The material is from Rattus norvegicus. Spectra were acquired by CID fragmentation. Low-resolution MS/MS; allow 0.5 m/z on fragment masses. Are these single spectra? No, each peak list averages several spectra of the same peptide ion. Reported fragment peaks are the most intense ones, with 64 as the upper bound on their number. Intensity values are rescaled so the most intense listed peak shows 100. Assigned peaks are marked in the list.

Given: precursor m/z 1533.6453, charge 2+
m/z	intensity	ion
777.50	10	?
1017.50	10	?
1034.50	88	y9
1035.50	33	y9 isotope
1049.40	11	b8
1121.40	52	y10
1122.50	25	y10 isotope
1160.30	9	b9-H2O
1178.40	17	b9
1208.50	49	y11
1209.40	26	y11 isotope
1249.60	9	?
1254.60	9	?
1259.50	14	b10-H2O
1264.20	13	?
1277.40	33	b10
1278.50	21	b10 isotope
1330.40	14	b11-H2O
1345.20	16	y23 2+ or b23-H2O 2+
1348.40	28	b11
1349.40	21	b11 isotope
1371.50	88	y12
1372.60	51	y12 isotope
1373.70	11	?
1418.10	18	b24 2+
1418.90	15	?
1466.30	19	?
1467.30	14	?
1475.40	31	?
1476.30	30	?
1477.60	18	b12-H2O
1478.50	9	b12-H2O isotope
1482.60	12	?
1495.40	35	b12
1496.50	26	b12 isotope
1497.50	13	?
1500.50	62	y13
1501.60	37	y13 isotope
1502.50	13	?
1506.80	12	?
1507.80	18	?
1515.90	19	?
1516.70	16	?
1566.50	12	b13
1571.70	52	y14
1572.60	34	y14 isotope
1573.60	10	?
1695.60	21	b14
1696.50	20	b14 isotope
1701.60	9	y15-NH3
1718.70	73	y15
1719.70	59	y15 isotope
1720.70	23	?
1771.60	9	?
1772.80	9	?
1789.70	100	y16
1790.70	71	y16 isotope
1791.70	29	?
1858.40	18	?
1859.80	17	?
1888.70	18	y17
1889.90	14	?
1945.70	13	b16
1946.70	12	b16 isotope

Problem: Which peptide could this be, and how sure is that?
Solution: VYDYYETDEVAFAEYSSPC(cam)SSDKQNV
How sure: confident

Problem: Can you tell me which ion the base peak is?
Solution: The peak at m/z 1789.70 is the ion y16, which here means the last 16 residues (AFAEYSSPCSSDKQNV), charge 1+.

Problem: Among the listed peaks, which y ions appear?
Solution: y9, y10, y11, y12, y13, y14, y15, y16 and y17.

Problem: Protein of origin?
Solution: Murinoglobulin-1 (Mug1, Q03626), residues 1462 to 1487 (shared; other genes: 1).